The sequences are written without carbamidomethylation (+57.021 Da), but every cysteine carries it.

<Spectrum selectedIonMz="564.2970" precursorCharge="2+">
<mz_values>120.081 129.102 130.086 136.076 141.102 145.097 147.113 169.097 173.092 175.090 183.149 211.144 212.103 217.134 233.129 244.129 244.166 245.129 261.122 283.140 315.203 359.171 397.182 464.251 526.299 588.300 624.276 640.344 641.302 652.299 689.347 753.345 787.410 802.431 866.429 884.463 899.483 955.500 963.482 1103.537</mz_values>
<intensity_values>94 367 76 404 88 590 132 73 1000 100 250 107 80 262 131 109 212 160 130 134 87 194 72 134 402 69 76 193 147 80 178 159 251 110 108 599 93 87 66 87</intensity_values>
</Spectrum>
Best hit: TAAPFNPNAPK
Est. probability: 99%
Formula: C51H78N14O15
Error: +2.1 ppm
Matched intensity: 70%
Backbone bonds with an ion: 8 of 10
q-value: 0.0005
Peak labels: 120.081: F immonium, 129.102: y1-H2O, 130.086: y1-NH3, 141.102: internal AP-CO, 145.097: a2, 147.113: y1, 169.097: internal AP, 173.092: b2, 212.103: internal NP, 217.134: internal PF-CO, 244.129: b3, 244.166: y2, 245.129: internal PF, 283.140: internal PNA, 315.203: y3, 359.171: internal PFN, 397.182: internal NPNA, 526.299: y5, 640.344: y6, 641.302: internal PFNPNA, 787.410: y7, 884.463: y8, 955.500: y9

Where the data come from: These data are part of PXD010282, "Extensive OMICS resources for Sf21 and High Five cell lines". The study's record names Spodoptera frugiperda and Trichoplusia ni. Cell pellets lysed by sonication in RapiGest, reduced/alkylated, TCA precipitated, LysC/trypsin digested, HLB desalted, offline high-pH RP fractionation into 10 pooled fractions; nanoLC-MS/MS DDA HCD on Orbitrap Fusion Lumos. Sample details: strain: Sf21; material: cells; extract: tryptic peptides, high pH reversed-phase prefractionated; method: MaxQuant Andromeda peak list, HCD FTMS. Proteins were proteolysed with trypsin. Charge deconvolution was applied to those fragments whose charge was readable.